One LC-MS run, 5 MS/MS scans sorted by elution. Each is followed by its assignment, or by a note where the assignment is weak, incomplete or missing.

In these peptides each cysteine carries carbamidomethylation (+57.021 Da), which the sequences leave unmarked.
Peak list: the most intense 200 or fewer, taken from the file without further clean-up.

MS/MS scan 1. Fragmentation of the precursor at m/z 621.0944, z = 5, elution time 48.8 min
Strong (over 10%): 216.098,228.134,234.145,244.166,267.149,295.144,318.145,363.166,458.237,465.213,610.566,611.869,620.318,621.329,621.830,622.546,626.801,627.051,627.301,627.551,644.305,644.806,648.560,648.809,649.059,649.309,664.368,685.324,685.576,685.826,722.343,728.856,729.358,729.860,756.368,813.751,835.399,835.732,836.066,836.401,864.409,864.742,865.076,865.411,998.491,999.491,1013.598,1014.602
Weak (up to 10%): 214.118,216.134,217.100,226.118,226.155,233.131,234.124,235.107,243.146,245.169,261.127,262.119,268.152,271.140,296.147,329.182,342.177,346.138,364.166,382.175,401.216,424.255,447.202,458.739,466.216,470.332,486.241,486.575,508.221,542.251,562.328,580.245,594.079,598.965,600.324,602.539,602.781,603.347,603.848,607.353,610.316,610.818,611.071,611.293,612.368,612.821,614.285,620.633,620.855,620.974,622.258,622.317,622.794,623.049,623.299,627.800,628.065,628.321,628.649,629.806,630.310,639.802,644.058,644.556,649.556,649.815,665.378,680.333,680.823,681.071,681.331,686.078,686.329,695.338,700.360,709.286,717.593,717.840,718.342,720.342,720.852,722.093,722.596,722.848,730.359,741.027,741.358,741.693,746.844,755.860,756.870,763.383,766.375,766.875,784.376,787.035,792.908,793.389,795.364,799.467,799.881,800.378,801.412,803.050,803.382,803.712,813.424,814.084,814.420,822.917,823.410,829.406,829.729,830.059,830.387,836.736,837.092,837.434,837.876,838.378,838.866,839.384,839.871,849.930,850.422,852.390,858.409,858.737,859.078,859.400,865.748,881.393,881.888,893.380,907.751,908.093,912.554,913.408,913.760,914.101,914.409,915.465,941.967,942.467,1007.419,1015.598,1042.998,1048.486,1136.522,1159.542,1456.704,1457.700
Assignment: TNFFSPGEHSNPSNKPTVEDNHGPYISK isolated at M+1, probability 0.80; TNFFSPGEHSN(deam)PSNKPTVEDNHGPYISK, probability 0.10
Deamidation and a 13C precursor both add about 1 Da.
Explained peaks under the best match: 216.098: b2; 216.134: y2-H2O; 217.100: b2 isotope; 234.145: y2; 318.145: internal GPY; 346.138: b3-NH3; 363.166: b3; 364.166: internal FFS-H2O; 382.175: internal FFS; 401.216: y7 2+; 458.237: y8 2+; 458.739: y8 2+ isotope; 486.241: y13 3+; 486.575: y13 3+ isotope; 580.245: b5-NH3; 622.258: internal PGEHSN; 628.321: y17 3+; 629.806: y11 2+; 630.310: y11 2+ isotope; 664.368: y6; 680.333: y12 2+; 695.338: y19 3+; 720.342: y13-NH3 2+; 728.856: y13 2+; 729.358: y13 2+ isotope; 729.860: y13 2+ 2nd isotope; 730.359: y13 2+ 3rd isotope; 741.027: y20 3+; 741.358: y20 3+ isotope; 741.693: y20 3+ 2nd isotope; 792.908: y14 2+; 803.050: y22 3+; 803.382: y22 3+ isotope; 803.712: y22 3+ 2nd isotope; 835.399: y23 3+; 835.732: y23 3+ isotope; 836.066: y23 3+ 2nd isotope; 836.401: y23 3+ 3rd isotope; 849.930: y15 2+; 864.409: y24 3+; 864.742: y24 3+ isotope; 865.076: y24 3+ 2nd isotope; 865.411: y24 3+ 3rd isotope; 913.408: b17-NH3 2+; 915.465: y8; 941.967: y17 2+; 942.467: y17 2+ isotope; 1159.542: y10; 1456.704: y13; 1457.700: y13 isotope

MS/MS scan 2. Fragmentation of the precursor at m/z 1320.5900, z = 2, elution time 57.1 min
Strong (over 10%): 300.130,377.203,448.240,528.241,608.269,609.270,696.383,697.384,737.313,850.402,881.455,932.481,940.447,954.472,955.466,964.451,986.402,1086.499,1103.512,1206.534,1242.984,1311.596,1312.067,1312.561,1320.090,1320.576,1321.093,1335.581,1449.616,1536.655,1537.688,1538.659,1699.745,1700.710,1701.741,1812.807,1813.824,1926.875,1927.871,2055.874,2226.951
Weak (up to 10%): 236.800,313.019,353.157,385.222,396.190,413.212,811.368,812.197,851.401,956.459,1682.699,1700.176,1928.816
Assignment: GQNIDGQNLYSNENQNLECATEK isolated at M+1, probability 0.90
Intensity explained: 37%
Explained peaks: 300.130: b3; 377.203: y3; 385.222: a4; 396.190: b4-NH3; 413.212: b4; 448.240: y4; 528.241: b5; 608.269: y5; 609.270: y5 isotope; 737.313: y6; 850.402: y7; 851.401: y7 isotope; 940.447: b9; 964.451: y8; 1086.499: b10-NH3; 1103.512: b10; 1206.534: y10; 1320.090: precursor 2+; 1335.581: y11; 1449.616: y12; 1536.655: y13; 1682.699: y14-NH3; 1812.807: y15; 1813.824: y15 isotope; 2226.951: y19

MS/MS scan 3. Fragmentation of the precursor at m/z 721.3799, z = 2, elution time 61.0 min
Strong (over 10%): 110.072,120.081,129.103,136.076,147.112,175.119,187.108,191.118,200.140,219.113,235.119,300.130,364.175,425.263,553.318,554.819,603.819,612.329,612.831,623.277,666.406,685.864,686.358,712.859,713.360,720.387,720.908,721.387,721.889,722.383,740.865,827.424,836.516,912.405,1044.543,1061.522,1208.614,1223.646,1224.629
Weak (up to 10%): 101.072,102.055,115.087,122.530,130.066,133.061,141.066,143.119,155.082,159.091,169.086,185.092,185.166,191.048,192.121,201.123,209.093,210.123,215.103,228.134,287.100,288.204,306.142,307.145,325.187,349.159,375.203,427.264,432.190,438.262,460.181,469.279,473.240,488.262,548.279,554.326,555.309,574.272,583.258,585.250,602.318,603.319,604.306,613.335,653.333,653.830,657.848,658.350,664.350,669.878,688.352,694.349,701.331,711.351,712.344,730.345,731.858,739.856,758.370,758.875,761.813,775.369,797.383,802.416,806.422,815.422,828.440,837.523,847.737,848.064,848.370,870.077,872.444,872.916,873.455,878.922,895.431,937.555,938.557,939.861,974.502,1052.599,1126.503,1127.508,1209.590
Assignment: AFN(deam)GNTGLIQHLR, probability 0.65; AFNGN(deam)TGLIQHLR, probability 0.30
Positional isomers that this scan does not fully resolve.
Explained peaks under the best match: 101.072: immonium Q; 110.072: immonium H; 120.081: immonium F; 175.119: y1; 191.118: a2; 192.121: a2 isotope; 219.113: b2; 287.100: internal N(deam)GN; 288.204: y2; 306.142: a3; 425.263: y3; 469.279: y8 2+; 553.318: y4; 554.326: y4 isotope; 554.819: y10 2+; 603.819: y11-NH3 2+; 612.329: y11 2+; 612.831: y11 2+ isotope; 613.335: y11 2+ 2nd isotope; 666.406: y5; 685.864: y12 2+; 712.859: precursor-NH3 2+; 713.360: precursor-NH3 2+ isotope; 836.516: y7; 837.523: y7 isotope; 937.555: y8; 938.557: y8 isotope; 1223.646: y11

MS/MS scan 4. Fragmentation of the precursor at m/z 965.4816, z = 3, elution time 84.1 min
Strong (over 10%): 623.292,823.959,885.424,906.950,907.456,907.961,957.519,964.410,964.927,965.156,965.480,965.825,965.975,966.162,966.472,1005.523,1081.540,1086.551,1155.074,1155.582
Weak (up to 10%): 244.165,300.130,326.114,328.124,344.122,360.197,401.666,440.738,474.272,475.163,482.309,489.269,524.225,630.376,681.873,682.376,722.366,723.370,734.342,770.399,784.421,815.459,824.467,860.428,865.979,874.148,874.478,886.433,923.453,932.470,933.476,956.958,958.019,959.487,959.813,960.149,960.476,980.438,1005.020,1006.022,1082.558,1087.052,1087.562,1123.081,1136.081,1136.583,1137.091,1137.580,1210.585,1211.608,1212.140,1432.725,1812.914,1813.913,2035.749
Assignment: NNASHVVYPVPGNLEEEEWVRPVMK isolated at M+1, probability 0.90
Intensity explained: 31%
Explained peaks: 300.130: b3; 360.197: y3-NH3; 474.272: y4; 524.225: b5; 623.292: b6; 630.376: y5; 722.366: b7; 723.370: b7 isotope; 885.424: b8; 886.433: b8 isotope; 906.950: y15 2+; 907.456: y15 2+ isotope; 907.961: y15 2+ 2nd isotope; 959.487: precursor-NH3 3+; 965.156: precursor 3+; 1005.020: y17 2+; 1005.523: y17 2+ isotope; 1006.022: y17 2+ 2nd isotope; 1081.540: b10; 1086.551: y18 2+; 1087.052: y18 2+ isotope; 1087.562: y18 2+ 2nd isotope; 1136.081: y19 2+; 1136.583: y19 2+ isotope; 1137.091: y19 2+ 2nd isotope; 1210.585: b21 2+; 1812.914: y15; 1813.913: y15 isotope

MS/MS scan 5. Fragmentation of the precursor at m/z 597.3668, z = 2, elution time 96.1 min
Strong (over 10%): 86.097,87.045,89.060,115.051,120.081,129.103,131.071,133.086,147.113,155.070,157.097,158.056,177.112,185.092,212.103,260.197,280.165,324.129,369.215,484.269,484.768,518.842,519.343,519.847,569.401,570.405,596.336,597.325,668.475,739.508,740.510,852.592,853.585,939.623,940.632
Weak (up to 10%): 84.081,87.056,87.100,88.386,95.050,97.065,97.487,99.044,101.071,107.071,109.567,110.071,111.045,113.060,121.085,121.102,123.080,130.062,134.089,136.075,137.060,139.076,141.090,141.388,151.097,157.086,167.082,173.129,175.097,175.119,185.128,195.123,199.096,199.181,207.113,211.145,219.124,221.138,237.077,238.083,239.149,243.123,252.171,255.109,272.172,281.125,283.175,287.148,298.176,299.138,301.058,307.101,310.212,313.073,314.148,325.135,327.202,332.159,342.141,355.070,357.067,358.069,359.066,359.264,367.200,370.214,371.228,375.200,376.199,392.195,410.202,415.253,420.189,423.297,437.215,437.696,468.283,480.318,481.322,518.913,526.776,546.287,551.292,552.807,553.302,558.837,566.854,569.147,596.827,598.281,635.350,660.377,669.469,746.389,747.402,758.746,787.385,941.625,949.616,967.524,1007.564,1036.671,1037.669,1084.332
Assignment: (carb)-NPSIAVPIVLK, probability 0.99
Intensity explained: 45%
Explained peaks: 84.081: immonium K-NH3; 86.097: immonium L/I; 87.056: immonium N; 87.100: immonium L/I isotope; 129.103: y1-H2O; 130.062: a1; 147.113: y1; 158.056: b1; 238.083: b2-NH3; 255.109: b2; 260.197: y2; 280.165: internal PSI-H2O; 298.176: internal PSI; 310.212: internal VPI; 314.148: a3; 324.129: b3-H2O; 325.135: b3-H2O isotope; 342.141: b3; 359.264: y3; 369.215: internal PSIA; 371.228: internal SIAV; 423.297: internal PIVL; 437.215: b4-H2O; 468.283: internal PSIAV; 518.842: y10 2+; 519.343: y10 2+ isotope; 519.847: y10 2+ 2nd isotope; 569.401: y5; 570.405: y5 isotope; 668.475: y6; 739.508: y7; 740.510: y7 isotope; 852.592: y8; 939.623: y9; 940.632: y9 isotope; 1036.671: y10; 1037.669: y10 isotope

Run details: The analysed material came from Homo sapiens. The sample: strain: U2OS; treatment: untreated; time: 0 h; extract: His10-SUMO-2 conjugate purification (denaturing). Digestion was done with trypsin. Fragmentation was done with HCD.